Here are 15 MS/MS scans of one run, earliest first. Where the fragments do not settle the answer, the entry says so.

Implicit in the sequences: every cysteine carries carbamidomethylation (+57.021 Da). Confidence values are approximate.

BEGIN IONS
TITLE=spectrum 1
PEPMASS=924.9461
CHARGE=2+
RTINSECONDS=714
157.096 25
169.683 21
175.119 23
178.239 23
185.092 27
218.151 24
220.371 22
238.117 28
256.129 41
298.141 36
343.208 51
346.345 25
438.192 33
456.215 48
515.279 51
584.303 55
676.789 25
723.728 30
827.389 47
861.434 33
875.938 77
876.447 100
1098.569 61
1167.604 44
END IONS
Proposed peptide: SPAEAKS(+79.97)PAEAKSPAEAK 90%
What each peak is:
a2	157.096
b2	185.092
y2	218.151
b3-H2O	238.117
b3	256.129
int(PAE)	298.141
b5-H2O	438.192
b5	456.215
y5	515.279
b6	584.303
precursor-H3PO4 2+	875.938
precursor-H3PO4 2+ isotope	876.447
y11	1098.569
y12-H3PO4	1167.604

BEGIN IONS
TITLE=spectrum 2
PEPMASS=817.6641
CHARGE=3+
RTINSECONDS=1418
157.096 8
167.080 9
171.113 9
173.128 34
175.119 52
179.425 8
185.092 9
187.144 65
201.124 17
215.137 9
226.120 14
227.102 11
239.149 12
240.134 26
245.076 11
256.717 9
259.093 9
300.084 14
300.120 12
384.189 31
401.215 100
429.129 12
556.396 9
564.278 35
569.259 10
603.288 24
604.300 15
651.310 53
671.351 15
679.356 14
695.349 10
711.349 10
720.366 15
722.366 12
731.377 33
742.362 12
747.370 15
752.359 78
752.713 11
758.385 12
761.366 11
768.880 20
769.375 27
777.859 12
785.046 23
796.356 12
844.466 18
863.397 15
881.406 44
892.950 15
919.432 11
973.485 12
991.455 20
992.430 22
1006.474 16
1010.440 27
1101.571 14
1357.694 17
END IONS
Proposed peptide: TLQKEADEEDS(+79.97)DEETSYPER 80%; or T(+79.97)LQKEADEEDSDEETSYPER 10%
The peaks do not settle the modification site.
What each peak is, taking the likeliest candidate:
y1	175.119
a2	187.144
b2	215.137
int(PE)	227.102
int(DE)	245.076
int(EE)	259.093
y3-NH3	384.189
y3	401.215
y4	564.278
y5	651.310
y6	752.359
b7-NH3	769.375
y7-H2O	863.397
y7	881.406
y8-H2O	992.430
y8	1010.440

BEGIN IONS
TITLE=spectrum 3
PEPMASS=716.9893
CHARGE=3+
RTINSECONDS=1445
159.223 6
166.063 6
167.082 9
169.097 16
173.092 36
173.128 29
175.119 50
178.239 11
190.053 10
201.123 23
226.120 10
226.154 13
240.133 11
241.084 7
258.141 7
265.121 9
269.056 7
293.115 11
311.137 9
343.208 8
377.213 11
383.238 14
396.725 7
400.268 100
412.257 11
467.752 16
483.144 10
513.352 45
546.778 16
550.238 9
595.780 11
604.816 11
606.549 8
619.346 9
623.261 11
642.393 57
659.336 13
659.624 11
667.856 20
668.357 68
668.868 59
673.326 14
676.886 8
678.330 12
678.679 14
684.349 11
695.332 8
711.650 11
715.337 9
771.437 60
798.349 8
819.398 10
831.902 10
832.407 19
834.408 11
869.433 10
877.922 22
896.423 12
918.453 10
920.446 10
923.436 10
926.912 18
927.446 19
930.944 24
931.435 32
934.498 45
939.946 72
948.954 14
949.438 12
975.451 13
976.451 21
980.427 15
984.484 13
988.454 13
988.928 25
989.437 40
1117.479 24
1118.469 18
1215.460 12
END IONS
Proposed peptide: TASETRS(+79.97)EGSEYEEIPKR 55%; or TASETRSEGS(+79.97)EYEEIPKR 20%; or TASET(+79.97)RSEGSEYEEIPKR 20%
The peaks do not settle the modification site.
What each peak is, taking the likeliest candidate:
b2	173.092
y1	175.119
int(PK)	226.154
int(EY)	293.115
y6-H2O 2+	377.213
y3-NH3	383.238
y3	400.268
y7 2+	467.752
y4	513.352
y10-NH3 2+	595.780
y5	642.393
y16 3+	659.624
b7-H3PO4	715.337
y6	771.437
y14-H3PO4 2+	831.902
y14-H3PO4 2+ isotope	832.407
y15-H3PO4 2+	896.423
y7	934.498
y16-H3PO4 2+	939.946
y17-H3PO4 2+	975.451
y16-NH3 2+	980.427
y16 2+	988.928
y16 2+ isotope	989.437
b11-H3PO4	1117.479
b11	1215.460

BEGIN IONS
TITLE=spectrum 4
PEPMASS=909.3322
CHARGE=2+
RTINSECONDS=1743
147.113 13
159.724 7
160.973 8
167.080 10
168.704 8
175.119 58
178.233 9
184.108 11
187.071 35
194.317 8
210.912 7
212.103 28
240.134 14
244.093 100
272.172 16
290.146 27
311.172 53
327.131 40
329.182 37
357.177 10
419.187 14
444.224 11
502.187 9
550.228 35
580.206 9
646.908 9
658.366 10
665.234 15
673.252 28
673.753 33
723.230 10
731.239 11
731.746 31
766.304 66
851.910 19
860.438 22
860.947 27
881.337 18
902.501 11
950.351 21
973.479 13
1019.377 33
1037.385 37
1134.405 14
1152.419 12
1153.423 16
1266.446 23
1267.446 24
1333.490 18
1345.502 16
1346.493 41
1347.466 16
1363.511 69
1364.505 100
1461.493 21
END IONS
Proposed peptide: ADGIPNDSS(+79.97)DSEMEDR 90%; or ADGIPNDS(+79.97)SDSEMEDR 5%
The peaks do not settle the modification site.
What each peak is, taking the likeliest candidate:
y1	175.119
int(PN-CO)	184.108
b2	187.071
int(PN)	212.103
b3	244.093
y2	290.146
int(PND)	327.131
a4	329.182
b4	357.177
y3	419.187
y4	550.228
y12 2+	731.239
y6	766.304
y7	881.337
y8-H3PO4	950.351
y9-H3PO4	1037.385
y10-H3PO4	1152.419
y10-H3PO4 isotope	1153.423
y11-H3PO4	1266.446
y11-H3PO4 isotope	1267.446
y12-H3PO4	1363.511
y12-H3PO4 isotope	1364.505
y12	1461.493

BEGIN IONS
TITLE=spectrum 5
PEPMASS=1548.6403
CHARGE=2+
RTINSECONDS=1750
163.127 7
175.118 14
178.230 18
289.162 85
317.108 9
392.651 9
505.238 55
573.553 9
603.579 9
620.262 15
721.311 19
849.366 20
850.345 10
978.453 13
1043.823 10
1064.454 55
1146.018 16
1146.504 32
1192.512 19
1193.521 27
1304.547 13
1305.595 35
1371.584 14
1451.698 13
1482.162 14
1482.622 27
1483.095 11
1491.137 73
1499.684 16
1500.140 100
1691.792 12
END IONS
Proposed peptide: EYVSNDATQS(+79.97)DDEEKLQSQQTDTDGGR 40%; or EYVS(+79.97)NDATQSDDEEKLQSQQTDTDGGR 25%; or EYVSNDAT(+79.97)QSDDEEKLQSQQTDTDGGR 20%
The peaks do not settle the modification site.
What each peak is, taking the likeliest candidate:
y1	175.118
y3	289.162
int(SND)	317.108
y5	505.238
y6	620.262
y7	721.311
y8	849.366
y10	1064.454
y21-H3PO4 2+	1146.018
y11	1192.512
y11 isotope	1193.521
y12	1305.595
y15	1691.792

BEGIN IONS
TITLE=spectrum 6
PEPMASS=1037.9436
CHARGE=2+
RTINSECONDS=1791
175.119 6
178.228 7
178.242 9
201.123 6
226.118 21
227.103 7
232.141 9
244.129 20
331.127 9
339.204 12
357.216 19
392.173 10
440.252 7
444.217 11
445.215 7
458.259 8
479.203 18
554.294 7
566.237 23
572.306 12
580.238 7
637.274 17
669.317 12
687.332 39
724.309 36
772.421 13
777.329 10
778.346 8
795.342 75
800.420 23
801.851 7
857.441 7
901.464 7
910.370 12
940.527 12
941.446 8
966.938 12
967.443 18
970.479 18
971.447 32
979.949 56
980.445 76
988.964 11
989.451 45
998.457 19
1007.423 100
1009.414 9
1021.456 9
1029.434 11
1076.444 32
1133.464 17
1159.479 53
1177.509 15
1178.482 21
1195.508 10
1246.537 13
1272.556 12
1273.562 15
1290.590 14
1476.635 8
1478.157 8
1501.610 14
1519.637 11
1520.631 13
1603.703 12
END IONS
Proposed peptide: KDLTGGDLTS(+79.97)PDASASSCGR 99%
What each peak is:
y1	175.119
b2-H2O	226.118
b2-NH3	227.103
y2	232.141
b2	244.129
int(TGGD)	331.127
b3-H2O	339.204
b3	357.216
y3	392.173
b4-H2O	440.252
b4	458.259
y4	479.203
b6-H2O	554.294
y5	566.237
b6	572.306
y6	637.274
b7-H2O	669.317
b7	687.332
y7	724.309
a8	772.421
y8-H2O	777.329
y8	795.342
b8	800.420
b9	901.464
y9	910.370
b10-H3PO4	970.479
y10	1007.423
precursor-NH3 2+	1029.434
y11-H3PO4	1076.444
y16-H3PO4	1519.637
y16-H3PO4 isotope	1520.631

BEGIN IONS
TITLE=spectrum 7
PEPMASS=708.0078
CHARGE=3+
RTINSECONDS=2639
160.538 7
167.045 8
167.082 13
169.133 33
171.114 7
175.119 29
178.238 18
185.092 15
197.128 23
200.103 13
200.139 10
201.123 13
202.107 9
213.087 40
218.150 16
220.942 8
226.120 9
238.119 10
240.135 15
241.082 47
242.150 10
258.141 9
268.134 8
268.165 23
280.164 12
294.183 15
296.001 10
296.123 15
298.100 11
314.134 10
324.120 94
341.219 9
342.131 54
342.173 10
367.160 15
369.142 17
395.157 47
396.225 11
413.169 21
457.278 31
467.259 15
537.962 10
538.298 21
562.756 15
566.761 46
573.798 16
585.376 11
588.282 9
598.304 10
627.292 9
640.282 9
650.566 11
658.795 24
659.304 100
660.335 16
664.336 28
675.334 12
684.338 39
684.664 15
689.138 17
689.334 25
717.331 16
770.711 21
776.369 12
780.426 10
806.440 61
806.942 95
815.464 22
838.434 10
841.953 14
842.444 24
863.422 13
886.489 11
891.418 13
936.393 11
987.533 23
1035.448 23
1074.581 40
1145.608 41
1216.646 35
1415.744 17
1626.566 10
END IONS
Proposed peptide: (+42.01)-S(+79.97)ETAPVAQAASTATEKPAAAK 75%; or (+42.01)-SET(+79.97)APVAQAASTATEKPAAAK 20%
The peaks do not settle the modification site.
What each peak is, taking the likeliest candidate:
y2-H2O	200.139
y2-NH3	201.123
y2	218.150
int(PAA)	240.135
b2-H3PO4	241.082
int(APV)	268.165
b3-H3PO4	342.131
int(PVAQ)	396.225
b4-H3PO4	413.169
y5	457.278
int(PVAQA)	467.259
int(PVAQAA)	538.298
y6	585.376
y14-NH3 2+	664.336
y17 2+	806.440
y17 2+ isotope	806.942
y8	815.464
y18 2+	841.953
y9	886.489
y10	987.533
y11	1074.581
y12	1145.608
y13	1216.646
y15	1415.744

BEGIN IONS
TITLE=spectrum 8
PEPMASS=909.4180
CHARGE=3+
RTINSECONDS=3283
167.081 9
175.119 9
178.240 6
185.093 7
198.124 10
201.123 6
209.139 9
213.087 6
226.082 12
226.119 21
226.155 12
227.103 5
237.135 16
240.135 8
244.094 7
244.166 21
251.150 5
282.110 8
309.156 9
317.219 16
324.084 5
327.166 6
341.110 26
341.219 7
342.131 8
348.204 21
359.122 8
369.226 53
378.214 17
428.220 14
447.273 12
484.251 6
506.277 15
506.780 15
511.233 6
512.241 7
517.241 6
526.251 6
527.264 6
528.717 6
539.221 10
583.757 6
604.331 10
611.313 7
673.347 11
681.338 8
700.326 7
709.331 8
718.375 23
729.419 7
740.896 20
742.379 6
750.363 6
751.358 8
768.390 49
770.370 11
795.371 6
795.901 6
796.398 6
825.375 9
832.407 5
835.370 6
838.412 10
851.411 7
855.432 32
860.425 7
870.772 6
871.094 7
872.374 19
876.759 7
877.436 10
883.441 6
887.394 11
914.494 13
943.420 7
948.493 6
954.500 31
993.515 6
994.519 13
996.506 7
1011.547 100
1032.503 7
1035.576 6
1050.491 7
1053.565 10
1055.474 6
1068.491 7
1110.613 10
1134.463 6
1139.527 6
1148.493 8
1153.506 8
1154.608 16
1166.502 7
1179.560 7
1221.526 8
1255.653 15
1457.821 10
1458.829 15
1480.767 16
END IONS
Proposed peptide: KS(+79.97)SSS(+79.97)VHLMEPQTTVVHNATDGIK 20%; or KS(+79.97)S(+79.97)SSVHLMEPQTTVVHNATDGIK 20%; or KS(+79.97)SS(+79.97)SVHLMEPQTTVVHNATDGIK 20%; or KSSS(+79.97)S(+79.97)VHLMEPQTTVVHNATDGIK 10%
The peaks do not settle the modification site.
What each peak is, taking the likeliest candidate:
b2-H3PO4	198.124
int(PQT-H2O)	309.156
y3	317.219
int(PQT)	327.166
y8 2+	428.220
int(HLME)	511.233
y6	604.331
y7	718.375
y14 2+	740.896
y15-H2O 2+	796.398
y8-NH3	838.412
y8	855.432
precursor-H3PO4 3+	876.759
y9	954.500
y10-H2O	1035.576
y10	1053.565
b10-H3PO4	1148.493
y11	1154.608
y12	1255.653
y14	1480.767

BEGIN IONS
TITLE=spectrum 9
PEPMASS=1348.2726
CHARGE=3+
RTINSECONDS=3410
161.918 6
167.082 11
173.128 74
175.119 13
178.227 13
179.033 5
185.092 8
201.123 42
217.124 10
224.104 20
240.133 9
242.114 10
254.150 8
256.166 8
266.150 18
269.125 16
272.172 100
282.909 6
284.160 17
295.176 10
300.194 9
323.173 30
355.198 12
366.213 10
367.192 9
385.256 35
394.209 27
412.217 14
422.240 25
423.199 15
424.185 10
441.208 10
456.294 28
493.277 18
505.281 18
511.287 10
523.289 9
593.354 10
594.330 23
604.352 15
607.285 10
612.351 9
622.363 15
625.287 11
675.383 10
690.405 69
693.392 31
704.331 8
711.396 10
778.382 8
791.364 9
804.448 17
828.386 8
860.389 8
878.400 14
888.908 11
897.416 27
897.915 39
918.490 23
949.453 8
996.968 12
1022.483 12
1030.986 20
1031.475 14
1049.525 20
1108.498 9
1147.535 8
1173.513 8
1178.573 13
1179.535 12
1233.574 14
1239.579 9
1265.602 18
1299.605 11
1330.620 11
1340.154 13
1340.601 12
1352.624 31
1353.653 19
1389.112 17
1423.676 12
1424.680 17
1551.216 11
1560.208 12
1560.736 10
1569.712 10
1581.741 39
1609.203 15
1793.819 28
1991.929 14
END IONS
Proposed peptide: TVVGPSVAPGNTAPS(+79.97)PSSPTS(+79.97)PTPDGTASSEMNNPHAIPR 25%; or TVVGPSVAPGNTAPSPSS(+79.97)PTS(+79.97)PTPDGTASSEMNNPHAIPR 15%; or TVVGPSVAPGNT(+79.97)APSPSSPTS(+79.97)PTPDGTASSEMNNPHAIPR 15%; or TVVGPS(+79.97)VAPGNTAPSPSSPTS(+79.97)PTPDGTASSEMNNPHAIPR 10%
The peaks do not settle the modification site.
What each peak is, taking the likeliest candidate:
int(PS-H2O)	167.082
a2	173.128
y1	175.119
int(PS)	185.092
b2	201.123
int(GPS-H2O)	224.104
int(GPS)	242.114
int(VGP)	254.150
int(VVG)	256.166
int(PSV-H2O)	266.150
int(PGN)	269.125
y2	272.172
int(PSV)	284.160
b3	300.194
int(PSVA)	355.198
y3	385.256
y7-NH3 2+	394.209
int(PGNTA)	441.208
y4	456.294
b6-H2O	523.289
y5	593.354
b7-H2O	622.363
y6	690.405
b8-H2O	693.392
b8	711.396
y7	804.448
y17-NH3 2+	888.908
y17 2+	897.416
y17 2+ isotope	897.915
y8	918.490
y20-H3PO4 2+	1030.986
y9	1049.525
y10	1178.573
y11	1265.602
y12	1352.624
y13	1423.676
y13 isotope	1424.680
y15	1581.741
y17	1793.819
y19	1991.929

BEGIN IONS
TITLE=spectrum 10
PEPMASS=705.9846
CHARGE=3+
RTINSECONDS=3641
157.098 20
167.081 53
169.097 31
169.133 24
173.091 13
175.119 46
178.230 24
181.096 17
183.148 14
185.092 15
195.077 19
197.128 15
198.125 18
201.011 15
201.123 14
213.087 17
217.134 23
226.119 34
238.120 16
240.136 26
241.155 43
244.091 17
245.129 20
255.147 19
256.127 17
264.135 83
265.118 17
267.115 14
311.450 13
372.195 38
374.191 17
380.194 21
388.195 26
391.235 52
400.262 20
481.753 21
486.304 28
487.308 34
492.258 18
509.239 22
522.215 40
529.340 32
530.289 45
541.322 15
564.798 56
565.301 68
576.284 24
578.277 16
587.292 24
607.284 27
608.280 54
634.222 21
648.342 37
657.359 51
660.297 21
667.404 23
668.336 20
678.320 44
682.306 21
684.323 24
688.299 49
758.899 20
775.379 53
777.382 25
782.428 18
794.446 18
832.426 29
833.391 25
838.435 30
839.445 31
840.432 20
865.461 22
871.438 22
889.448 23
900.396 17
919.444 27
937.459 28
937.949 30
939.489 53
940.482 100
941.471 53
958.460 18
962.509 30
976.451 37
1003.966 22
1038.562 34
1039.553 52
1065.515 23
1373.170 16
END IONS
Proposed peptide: S(+79.97)GLGLGAASASTSGSGPADSVMR 25%; or SGLGLGAASAS(+79.97)TSGSGPADSVMR 25%; or SGLGLGAAS(+79.97)ASTSGSGPADSVMR 20%; or SGLGLGAASASTS(+79.97)GSGPADSVMR 10%
The peaks do not settle the modification site.
What each peak is, taking the likeliest candidate:
y1	175.119
y4-NH3 2+	238.120
b3-H3PO4	240.136
y7 2+	388.195
y4	492.258
y5	607.284
y6	678.320
y7	775.379
y9	919.444
y21-H2O 2+	937.459
y21-NH3 2+	937.949
y10	976.451

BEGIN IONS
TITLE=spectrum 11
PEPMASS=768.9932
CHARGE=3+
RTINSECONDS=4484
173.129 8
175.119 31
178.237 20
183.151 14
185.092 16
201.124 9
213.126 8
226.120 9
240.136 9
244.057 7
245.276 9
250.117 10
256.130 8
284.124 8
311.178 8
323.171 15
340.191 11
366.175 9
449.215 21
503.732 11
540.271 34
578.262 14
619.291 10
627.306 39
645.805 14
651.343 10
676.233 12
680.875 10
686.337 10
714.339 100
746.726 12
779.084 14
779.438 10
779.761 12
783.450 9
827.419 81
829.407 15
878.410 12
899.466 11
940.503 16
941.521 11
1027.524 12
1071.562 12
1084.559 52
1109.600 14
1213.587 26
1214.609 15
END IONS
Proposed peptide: SS(+79.97)AGS(+79.97)LESNVEGSIISSPHMR 25%; or SS(+79.97)AGSLES(+79.97)NVEGSIISSPHMR 15%; or SSAGS(+79.97)LES(+79.97)NVEGSIISSPHMR 15%; or S(+79.97)SAGS(+79.97)LESNVEGSIISSPHMR 15%
The peaks do not settle the modification site.
What each peak is, taking the likeliest candidate:
int(SI-CO)	173.129
y1	175.119
int(SP)	185.092
int(SI)	201.124
y4	540.271
y5	627.306
y6	714.339
y7	827.419
y8	940.503
y9	1027.524
y10	1084.559
y11	1213.587

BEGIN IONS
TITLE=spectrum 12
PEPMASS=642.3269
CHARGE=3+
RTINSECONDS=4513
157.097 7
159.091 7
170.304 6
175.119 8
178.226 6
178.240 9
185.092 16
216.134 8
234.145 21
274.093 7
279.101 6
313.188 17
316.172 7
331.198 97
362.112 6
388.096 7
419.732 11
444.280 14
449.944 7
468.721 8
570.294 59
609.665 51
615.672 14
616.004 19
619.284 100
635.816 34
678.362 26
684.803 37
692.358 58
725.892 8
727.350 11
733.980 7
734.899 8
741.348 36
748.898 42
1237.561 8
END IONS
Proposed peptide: RS(+79.97)LDRLDSVDMLLPSK 85%; or RSLDRLDS(+79.97)VDMLLPSK 5%
The peaks do not settle the modification site.
What each peak is, taking the likeliest candidate:
y3-H2O 2+	157.097
int(PS)	185.092
y2-H2O	216.134
y2	234.145
y3-H2O	313.188
y3	331.198
b7-H3PO4 2+	419.732
y4	444.280
b7 2+	468.721
b10-H3PO4 2+	570.294
precursor-H3PO4 3+	609.665
b10 2+	619.284
b11-H3PO4 2+	635.816
b11 2+	684.803
b12-H3PO4 2+	692.358
b12 2+	741.348
b13-H3PO4 2+	748.898
b10	1237.561

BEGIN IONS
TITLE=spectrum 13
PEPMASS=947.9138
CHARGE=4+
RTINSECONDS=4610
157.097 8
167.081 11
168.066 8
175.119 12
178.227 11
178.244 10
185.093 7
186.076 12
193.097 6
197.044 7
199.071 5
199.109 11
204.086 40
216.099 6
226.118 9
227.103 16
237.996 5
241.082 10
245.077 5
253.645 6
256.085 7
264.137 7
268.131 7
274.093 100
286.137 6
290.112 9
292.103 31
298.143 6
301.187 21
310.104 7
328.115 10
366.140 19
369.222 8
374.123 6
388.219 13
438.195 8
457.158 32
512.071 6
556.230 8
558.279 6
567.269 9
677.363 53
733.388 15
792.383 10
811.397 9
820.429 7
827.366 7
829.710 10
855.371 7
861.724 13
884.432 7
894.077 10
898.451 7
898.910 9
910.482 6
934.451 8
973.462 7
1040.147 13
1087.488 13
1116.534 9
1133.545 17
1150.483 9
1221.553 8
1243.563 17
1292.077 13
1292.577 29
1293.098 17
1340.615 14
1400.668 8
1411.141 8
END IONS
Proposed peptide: (+42.01)-SEDT(+79.97)VPEAASPPPSQGQHYFDRFSEDDPEYLR 40%; or (+42.01)-SEDTVPEAAS(+79.97)PPPSQGQHYFDRFSEDDPEYLR 40%; or (+42.01)-S(+79.97)EDTVPEAASPPPSQGQHYFDRFSEDDPEYLR 5%
The peaks do not settle the modification site.
What each peak is, taking the likeliest candidate:
y1	175.119
b2-H2O	241.082
int(PEA)	298.143
int(DDP)	328.115
b3	374.123
b4-H3PO4	457.158
b5-H3PO4	556.230
y5	677.363
y6	792.383
y21 3+	861.724
y22 3+	894.077
y17 2+	1087.488
y20 2+	1243.563
y21 2+	1292.077
y21 2+ isotope	1292.577
y22 2+	1340.615
y24-NH3 2+	1411.141

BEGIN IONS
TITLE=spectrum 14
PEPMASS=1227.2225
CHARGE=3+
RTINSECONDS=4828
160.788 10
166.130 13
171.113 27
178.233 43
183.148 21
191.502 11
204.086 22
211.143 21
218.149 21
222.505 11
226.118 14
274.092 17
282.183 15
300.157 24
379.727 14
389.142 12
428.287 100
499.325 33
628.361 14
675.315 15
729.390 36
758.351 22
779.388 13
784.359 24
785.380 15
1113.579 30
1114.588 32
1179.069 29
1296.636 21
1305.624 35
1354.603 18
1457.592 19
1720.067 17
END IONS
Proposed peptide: VAEFNNVT(+79.97)PLSEEEVTSVKDMS(+79.97)PSAETEAPLAK 45%; or VAEFNNVTPLSEEEVTS(+79.97)VKDMS(+79.97)PSAETEAPLAK 10%; or VAEFNNVTPLS(+79.97)EEEVTSVKDMS(+79.97)PSAETEAPLAK 10%; or VAEFNNVTPLSEEEVT(+79.97)SVKDMS(+79.97)PSAETEAPLAK 5%
The peaks do not settle the modification site.
What each peak is, taking the likeliest candidate:
b2	171.113
y2	218.149
int(APL)	282.183
b3	300.157
y4	428.287
y5	499.325
y6	628.361
b6	675.315
y11	1113.579
y11 isotope	1114.588
y25-NH3 2+	1354.603

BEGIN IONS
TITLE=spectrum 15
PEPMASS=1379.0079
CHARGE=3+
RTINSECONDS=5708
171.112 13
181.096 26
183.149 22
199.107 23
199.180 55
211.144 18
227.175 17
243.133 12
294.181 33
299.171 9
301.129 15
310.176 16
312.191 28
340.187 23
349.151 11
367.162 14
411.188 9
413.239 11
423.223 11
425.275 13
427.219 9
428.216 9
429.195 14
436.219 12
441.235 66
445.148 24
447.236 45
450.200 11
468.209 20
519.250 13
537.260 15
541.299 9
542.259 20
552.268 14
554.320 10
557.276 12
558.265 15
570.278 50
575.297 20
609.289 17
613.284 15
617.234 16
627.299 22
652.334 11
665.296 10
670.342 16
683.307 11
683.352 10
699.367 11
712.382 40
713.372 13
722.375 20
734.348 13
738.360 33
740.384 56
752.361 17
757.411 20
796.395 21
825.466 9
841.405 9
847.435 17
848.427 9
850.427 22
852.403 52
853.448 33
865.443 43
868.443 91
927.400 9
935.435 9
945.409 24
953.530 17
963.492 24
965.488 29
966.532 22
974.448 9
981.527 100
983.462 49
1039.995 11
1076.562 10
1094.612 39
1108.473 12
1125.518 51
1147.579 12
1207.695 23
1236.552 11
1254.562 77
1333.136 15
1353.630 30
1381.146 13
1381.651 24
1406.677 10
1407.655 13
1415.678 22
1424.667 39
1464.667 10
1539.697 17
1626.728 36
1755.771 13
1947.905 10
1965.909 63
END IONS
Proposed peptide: IIPTLEEGLQLPS(+79.97)PTATSQLPLESDAVECLNYQHYK 65%; or IIPTLEEGLQLPSPTATS(+79.97)QLPLESDAVECLNYQHYK 15%; or IIPTLEEGLQLPSPT(+79.97)ATSQLPLESDAVECLNYQHYK 10%; or IIPTLEEGLQLPSPTAT(+79.97)SQLPLESDAVECLNYQHYK 10%
The peaks do not settle the modification site.
What each peak is, taking the likeliest candidate:
a2	199.180
b2	227.175
int(IPT-H2O)	294.181
int(GLQ)	299.171
y2	310.176
int(IPT)	312.191
int(PLE)	340.187
b4	425.275
int(PLES)	427.219
int(EGLQ)	428.216
int(PTLE)	441.235
y3	447.236
y4-NH3	558.265
int(PTLEE)	570.278
y4	575.297
int(PLESDA)	613.284
int(PTLEEG)	627.299
y5	738.360
y6	852.403
y7	965.488
y16-H2O 2+	974.448
y16 2+	983.462
y17 2+	1039.995
b10	1094.612
y8	1125.518
b11	1207.695
y9-H2O	1236.552
y9	1254.562
y10	1353.630
y25-H3PO4 2+	1415.678
y11	1424.667
y25 2+	1464.667
y12	1539.697
y13	1626.728
y14	1755.771
y16-H2O	1947.905
y16	1965.909

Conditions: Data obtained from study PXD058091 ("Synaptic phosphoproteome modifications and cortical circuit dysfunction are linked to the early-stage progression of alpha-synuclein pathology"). The specimen is from Mus musculus. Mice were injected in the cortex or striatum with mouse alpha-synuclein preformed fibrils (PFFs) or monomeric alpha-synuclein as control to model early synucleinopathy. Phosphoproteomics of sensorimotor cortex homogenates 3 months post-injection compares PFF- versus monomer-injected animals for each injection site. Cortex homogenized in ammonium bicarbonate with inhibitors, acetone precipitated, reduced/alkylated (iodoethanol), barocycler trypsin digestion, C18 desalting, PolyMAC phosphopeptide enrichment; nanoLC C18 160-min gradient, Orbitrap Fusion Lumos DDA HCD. Recorded for this sample: strain: C57; material: sensorimotor cortex homogenate; treatment: monomeric alpha-synuclein (control); time: 3 months post-injection; extract: phosphopeptide enrichment (PolyMAC). The peptides result from digestion with trypsin. Acquired on Orbitrap Fusion Lumos with HCD.